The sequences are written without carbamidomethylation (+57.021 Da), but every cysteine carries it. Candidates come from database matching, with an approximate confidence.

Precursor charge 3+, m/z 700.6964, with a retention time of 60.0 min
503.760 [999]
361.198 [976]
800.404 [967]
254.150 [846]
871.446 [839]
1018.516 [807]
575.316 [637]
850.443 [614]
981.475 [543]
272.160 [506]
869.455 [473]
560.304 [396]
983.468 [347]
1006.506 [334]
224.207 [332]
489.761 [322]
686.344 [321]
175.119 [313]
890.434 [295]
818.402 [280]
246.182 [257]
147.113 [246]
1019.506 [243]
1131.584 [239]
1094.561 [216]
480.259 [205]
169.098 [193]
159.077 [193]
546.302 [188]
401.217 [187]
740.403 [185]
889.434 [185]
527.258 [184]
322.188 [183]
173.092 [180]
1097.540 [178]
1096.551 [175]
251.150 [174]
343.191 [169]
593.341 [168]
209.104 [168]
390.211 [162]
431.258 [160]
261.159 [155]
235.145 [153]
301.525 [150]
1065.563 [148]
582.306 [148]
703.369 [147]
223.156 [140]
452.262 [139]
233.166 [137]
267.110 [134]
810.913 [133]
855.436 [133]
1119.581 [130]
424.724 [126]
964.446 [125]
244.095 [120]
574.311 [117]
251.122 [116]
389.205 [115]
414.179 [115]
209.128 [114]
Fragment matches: 147.113: y1; 159.077: b2; 209.104: internal AH; 223.156: internal HL-CO; 233.166: internal LF-CO; 246.182: y2; 251.150: internal HL; 254.150: b3-H2O; 261.159: internal LF; 267.110: internal EH; 272.160: b3; 322.188: internal LAH; 343.191: b4; 414.179: internal FEH; 431.258: y4; 452.262: a5; 480.259: b5; 503.760: b9++; 527.258: internal HLFE; 560.304: b10++; 575.316: y6; 593.341: b6; 686.344: y7-NH3; 703.369: y7; 740.403: b7; 810.913: y14++; 850.443: y8; 869.455: b8; 964.446: y9-NH3; 981.475: y9; 1006.506: b9; 1094.561: y10; 1119.581: b10
Likeliest peptide: TGLAHLFEHLMFQGSGQVK
Confidence: 0.99
Modified residues: none; Chemical formula: C95H146N26O26S; Bond coverage: 15 of 18; Protein match: Insulinase family protein (OGH68_27895, A0ABY6ID21); Protein positions: 56-74; Order not shown by the fragments: T1-G2, G14-S15, G16-Q17

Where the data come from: The sample derives from Streptomyces peucetius subsp. caesius. The sample was digested using trypsin. MS instrument: Q Exactive HF | fragmentation: HCD.